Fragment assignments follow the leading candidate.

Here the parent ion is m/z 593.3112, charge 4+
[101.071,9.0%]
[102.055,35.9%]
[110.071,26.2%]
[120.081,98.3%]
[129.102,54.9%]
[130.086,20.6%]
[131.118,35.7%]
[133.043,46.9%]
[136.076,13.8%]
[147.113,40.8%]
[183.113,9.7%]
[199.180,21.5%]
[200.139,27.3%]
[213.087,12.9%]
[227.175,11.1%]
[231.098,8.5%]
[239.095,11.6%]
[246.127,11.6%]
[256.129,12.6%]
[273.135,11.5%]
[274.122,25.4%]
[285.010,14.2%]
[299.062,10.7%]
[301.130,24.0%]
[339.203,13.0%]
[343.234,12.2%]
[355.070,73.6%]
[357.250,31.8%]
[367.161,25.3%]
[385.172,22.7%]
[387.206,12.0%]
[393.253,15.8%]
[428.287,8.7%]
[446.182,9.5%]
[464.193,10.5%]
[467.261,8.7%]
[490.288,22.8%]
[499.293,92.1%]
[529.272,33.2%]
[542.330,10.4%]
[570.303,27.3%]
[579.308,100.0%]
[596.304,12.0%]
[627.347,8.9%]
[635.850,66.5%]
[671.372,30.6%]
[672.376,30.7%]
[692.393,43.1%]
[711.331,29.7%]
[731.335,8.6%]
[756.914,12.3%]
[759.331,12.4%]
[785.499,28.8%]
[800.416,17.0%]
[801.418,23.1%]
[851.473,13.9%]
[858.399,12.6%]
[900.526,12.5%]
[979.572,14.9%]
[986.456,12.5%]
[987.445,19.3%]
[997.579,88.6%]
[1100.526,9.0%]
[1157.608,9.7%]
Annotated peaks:
147.113 y1
343.234 y3
785.499 y7
393.253 y7^2
900.526 y8
997.579 y9
499.293 y9^2
1157.608 y10
579.308 y10^2
635.850 y11^2
692.393 y12^2
756.914 y13^2
339.203 b3
467.261 b4
596.304 b5
711.331 b6
858.399 b7
987.445 b8
1100.526 b9
129.102 y1-H2O
130.086 y1-NH3
979.572 y9-H2O
490.288 y9-H2O^2
570.303 y10-H2O^2
183.113 a2
199.180 internal LL-CO
213.087 internal PD
227.175 internal LL
246.127 internal LC[Carbamidomethyl]-CO
274.122 internal LC[Carbamidomethyl]
387.206 internal LLC[Carbamidomethyl]
101.071 Q immonium
102.055 E immonium
120.081 F immonium
133.043 C(cam) immonium
Putative peptide: N[Ammonia-loss]LKQEDFELLC[Carbamidomethyl]PDGTRKPVK
Estimated confidence: 0.65
Could also be: NLKQ[Ammonia-loss]EDFELLC[Carbamidomethyl]PDGTRKPVK [0.10]
These differ only in where the modification sits.

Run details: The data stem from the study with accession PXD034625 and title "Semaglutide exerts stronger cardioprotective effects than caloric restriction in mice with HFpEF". Organism of origin: Mus musculus. Conditions of this sample: material: blood plasma. Proteins were digested with trypsin. MS/MS fragmentation: HCD.